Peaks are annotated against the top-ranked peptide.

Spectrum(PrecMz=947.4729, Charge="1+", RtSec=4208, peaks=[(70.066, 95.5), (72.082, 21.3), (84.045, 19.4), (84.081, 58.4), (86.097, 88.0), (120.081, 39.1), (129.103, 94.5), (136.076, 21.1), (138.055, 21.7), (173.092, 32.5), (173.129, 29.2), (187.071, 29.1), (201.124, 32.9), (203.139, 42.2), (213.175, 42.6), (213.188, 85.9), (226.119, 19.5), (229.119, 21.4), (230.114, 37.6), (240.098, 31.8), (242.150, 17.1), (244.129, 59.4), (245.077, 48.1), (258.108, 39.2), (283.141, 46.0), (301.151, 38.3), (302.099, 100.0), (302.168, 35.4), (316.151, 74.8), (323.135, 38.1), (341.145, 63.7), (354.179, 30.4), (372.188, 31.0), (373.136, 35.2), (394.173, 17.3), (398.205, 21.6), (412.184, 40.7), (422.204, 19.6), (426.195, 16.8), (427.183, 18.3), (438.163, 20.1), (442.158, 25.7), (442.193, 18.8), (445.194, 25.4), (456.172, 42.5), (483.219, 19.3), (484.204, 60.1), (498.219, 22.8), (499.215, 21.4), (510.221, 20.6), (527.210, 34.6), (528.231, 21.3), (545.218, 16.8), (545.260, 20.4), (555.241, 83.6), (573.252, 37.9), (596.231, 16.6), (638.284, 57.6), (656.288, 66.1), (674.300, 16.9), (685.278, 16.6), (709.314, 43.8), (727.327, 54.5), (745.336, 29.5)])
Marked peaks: 203.139 y2 +AL, 201.124 b2 +SL, 316.151 b3 +D, 445.194 b4 +E, 573.252 b6 +GA, 674.300 b7 +T, 745.336 b8 +A, 484.204 b5-H2O, 555.241 b6-H2O, 656.288 b7-H2O, 727.327 b8-H2O, 173.129 a2, 545.260 a6, 226.119 internal-ATA-H2O, 230.114 internal-GAT, 240.098 internal-EGA-H2O, 244.129 internal-ATA, 258.108 internal-EGA, 301.151 internal-GATA, 302.099 internal-DEG, 373.136 internal-DEGA, 84.045 E-H2O immonium, 86.097 L/I immonium
Rank 1: SLDEGATAAL - 98%
Modifications: none | Monoisotopic mass: 946.4607 Da | Precursor mass error: +5.2 ppm | Intensity explained: 43% | Bonds covered: 6 of 9 | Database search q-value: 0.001 | Protein match: Proline-rich protein 12 (PRR12, Q9ULL5) | Organism: Homo sapiens | Measured neutral mass: 946.466 Da

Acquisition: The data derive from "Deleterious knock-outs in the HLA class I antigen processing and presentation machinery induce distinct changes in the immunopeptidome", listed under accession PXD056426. Origin (species): Homo sapiens. The sample: strain: HAP1; material: cultured cells; extract: HLA class I immunopeptides (W6/32 immunoprecipitation). Proteolytic digestion was not part of the sample preparation. Spectra were recorded on Q Exactive HF using HCD fragmentation.